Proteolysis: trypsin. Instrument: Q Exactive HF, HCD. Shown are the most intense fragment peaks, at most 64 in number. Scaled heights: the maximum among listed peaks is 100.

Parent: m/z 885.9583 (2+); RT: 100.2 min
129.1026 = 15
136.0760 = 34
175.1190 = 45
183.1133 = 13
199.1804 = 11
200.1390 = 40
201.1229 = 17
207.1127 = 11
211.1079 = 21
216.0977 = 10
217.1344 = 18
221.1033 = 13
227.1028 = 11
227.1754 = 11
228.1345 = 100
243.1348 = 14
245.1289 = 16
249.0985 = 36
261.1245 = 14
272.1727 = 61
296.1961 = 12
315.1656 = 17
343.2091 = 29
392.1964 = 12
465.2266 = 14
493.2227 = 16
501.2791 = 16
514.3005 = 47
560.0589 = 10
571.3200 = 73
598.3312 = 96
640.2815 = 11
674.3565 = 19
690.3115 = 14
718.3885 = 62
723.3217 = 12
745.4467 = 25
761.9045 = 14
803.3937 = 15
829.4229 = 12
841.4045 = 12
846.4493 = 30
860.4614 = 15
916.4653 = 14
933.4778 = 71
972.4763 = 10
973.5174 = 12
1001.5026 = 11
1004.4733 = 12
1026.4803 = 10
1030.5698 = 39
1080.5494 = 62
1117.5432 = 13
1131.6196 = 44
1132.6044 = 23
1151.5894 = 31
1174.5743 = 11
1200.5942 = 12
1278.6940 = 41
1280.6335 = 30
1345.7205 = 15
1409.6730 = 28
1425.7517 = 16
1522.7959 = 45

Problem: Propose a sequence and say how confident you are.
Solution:
1. [Gln->pyro-Glu]-QHPFFTGLDWTGLLR (very high)

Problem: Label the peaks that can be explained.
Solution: 1522.80 = y13+ | 175.12 = y1+ | 1131.62 = y10+ | 1278.69 = y11+ | 1030.57 = y9+ | 249.10 = b2+ | 745.45 = y6+ | 1425.75 = y12+ | 493.22 = b4+ | 860.46 = y7+ | 761.90 = y13++ | 465.23 = a4+ | 221.10 = a2+ | 392.20 = int PFF | 723.32 = b6-H2O+ | 640.28 = b5+ | 1026.48 = b9+

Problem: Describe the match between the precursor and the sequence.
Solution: From the calculated m/z, 885.9517, an error of +7.4 ppm follows.

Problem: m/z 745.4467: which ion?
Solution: The annotation at m/z 745.4467 is y6+, which stands for the last 6 residues (WTGLLR), charge 1+.

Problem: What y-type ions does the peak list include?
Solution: y1, y6, y7, y9, y10, y11, y12 and y13.